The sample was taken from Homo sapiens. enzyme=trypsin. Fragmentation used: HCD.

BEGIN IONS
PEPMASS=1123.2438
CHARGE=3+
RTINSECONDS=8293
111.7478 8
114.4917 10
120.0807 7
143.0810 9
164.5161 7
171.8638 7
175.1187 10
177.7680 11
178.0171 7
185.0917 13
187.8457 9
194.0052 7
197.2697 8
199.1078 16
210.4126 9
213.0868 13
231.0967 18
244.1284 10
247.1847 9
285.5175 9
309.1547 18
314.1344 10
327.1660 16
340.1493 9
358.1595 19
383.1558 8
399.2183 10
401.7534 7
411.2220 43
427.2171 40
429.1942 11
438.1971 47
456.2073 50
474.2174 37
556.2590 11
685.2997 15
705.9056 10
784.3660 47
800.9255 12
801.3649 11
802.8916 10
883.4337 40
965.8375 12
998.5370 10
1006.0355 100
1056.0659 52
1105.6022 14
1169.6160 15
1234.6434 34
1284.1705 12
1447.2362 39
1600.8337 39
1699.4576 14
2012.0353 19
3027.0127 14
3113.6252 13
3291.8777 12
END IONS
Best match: AATTEPTEVEEVVPALEPTETLLSEKEINAR picked at isotope +1 (prob. 90%)
Modified residues: none; Calculated mass: 3365.7090 Da; Intensity explained: 46%; Bonds covered: 8 of 30; Taxon: Homo sapiens; Order taken from the database: T4-E5, P6-E8, V9-E10, E11-V13, P14-E17, P18-A30
Peak annotations: 175.1187 y1, 1600.8337 y14, 800.9255 y14^2, 1006.0355 y18^2, 1169.6160 y21^2, 1447.2362 y26^2, 143.0810 b2, 244.1284 b3, 474.2174 b5, 801.3649 b8, 327.1660 b4-H2O, 456.2073 b5-H2O, 340.1493 EVE-H2O internal, 358.1595 EVE internal, 411.2220 PALE internal, 427.2171 PTEV internal, 429.1942 TTEP internal, 556.2590 PTEVE internal, 685.2997 PTEVEE internal